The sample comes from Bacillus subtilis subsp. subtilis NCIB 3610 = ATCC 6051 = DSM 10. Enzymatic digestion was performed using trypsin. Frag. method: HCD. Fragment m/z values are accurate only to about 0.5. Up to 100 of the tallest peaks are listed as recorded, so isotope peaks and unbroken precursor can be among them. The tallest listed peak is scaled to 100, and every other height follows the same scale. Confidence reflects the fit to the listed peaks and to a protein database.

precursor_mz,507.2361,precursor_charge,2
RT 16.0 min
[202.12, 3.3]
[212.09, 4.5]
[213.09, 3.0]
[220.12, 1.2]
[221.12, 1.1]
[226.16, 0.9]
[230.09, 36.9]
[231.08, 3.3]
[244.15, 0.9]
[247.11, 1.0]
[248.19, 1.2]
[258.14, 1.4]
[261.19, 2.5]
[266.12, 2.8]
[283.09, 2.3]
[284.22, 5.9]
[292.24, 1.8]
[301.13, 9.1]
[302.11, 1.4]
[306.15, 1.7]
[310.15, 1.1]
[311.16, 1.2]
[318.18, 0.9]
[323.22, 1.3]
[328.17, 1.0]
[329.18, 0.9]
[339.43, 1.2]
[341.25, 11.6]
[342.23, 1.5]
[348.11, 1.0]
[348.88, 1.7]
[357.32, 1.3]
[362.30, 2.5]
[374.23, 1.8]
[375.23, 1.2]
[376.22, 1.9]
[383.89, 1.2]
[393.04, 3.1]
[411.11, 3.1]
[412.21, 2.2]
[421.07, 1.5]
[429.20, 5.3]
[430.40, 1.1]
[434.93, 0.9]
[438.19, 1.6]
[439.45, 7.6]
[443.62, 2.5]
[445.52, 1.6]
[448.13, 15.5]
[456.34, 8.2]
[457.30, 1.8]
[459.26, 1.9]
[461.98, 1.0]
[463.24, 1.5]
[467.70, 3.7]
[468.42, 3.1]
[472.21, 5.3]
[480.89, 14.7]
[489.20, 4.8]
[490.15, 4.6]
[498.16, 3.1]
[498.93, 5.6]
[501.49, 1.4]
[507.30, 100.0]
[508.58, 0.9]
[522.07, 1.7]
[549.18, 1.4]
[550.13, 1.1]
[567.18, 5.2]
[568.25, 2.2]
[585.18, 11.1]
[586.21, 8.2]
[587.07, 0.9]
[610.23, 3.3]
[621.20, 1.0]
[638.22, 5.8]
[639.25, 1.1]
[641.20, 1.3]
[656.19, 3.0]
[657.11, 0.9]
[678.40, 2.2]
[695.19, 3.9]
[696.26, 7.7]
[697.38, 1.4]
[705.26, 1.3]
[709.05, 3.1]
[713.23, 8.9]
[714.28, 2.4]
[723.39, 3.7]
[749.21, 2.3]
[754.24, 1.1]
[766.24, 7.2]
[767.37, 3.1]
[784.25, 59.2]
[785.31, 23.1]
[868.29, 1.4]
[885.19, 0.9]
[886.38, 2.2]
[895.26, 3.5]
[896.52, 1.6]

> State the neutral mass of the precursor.
Multiplying (m/z − 1.00728) by 2 gives a neutral mass of 1012.458 Da.

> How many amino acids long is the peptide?
Number of residues: 9.

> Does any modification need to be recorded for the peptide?
No, none.

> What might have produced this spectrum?
- TQAQEDGHK [confident]

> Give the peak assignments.
m/z 341.25: y3+ +GHK
m/z 456.34: y4+ +D
m/z 585.18: y5+ +E
m/z 784.25: y7+ +AQ
m/z 230.09: b2+ +TQ
m/z 301.13: b3+ +A
m/z 429.20: b4+ +Q
m/z 266.12: y2-H2O+
m/z 438.19: y4-H2O+
m/z 567.18: y5-H2O+
m/z 696.26: y6-NH3+
m/z 766.24: y7-H2O+
m/z 212.09: b2-H2O+
m/z 283.09: b3-H2O+
m/z 411.11: b4-H2O+
m/z 656.19: b6-NH3+
m/z 202.12: a2+
m/z 713.23: y6+ or b7-NH3+
m/z 430.40: b4+ 13C
m/z 457.30: y4+ 13C
m/z 657.11: b6-NH3+ 13C
m/z 697.38: y6-NH3+ 13C
m/z 785.31: y7+ 13C